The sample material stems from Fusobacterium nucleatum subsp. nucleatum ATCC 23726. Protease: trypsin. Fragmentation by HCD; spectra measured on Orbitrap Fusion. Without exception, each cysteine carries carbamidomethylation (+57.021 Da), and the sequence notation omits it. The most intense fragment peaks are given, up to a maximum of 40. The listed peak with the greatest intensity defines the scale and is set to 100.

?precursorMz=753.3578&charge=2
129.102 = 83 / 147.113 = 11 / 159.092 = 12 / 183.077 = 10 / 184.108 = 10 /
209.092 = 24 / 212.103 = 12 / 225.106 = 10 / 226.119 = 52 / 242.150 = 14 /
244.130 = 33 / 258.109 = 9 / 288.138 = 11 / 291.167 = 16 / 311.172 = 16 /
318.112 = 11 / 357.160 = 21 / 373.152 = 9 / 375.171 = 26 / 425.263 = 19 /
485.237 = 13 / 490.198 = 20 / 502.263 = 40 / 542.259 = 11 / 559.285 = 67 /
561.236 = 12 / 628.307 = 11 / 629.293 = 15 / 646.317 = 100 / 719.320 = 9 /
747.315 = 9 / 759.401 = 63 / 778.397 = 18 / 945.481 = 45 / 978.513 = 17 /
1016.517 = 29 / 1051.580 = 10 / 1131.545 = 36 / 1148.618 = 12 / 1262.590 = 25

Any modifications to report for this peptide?
The answer is no.

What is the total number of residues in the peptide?
It has 14 residues.

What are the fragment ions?
129.10 → y1-H2O
147.11 → y1
159.09 → immonium W
184.11 → internal-PN-CO
212.10 → internal-PN
226.12 → b2-H2O
244.13 → b2
291.17 → y3
318.11 → internal-MDA
357.16 → b3-H2O
373.15 → internal-DAW
375.17 → b3
485.24 → y5-NH3
490.20 → b4
502.26 → y5
542.26 → y6-NH3
559.29 → y6
561.24 → b5
628.31 → y7-H2O
629.29 → y7-NH3
646.32 → y7
719.32 → a6
747.32 → b6
759.40 → y8
945.48 → y9
1016.52 → y10
1131.55 → y11
1262.59 → y12

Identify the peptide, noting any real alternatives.
DKMDAWLSGPNGSK
Est. probability: 99%
Alternative assignments: none close

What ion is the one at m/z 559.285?
m/z 559.285 is assigned as y6, that is, the last 6 residues (GPNGSK), charge 1+.

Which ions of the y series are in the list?
y1, y3, y5, y6, y7, y8, y9, y10, y11 and y12.

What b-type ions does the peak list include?
b2, b3, b4, b5 and b6.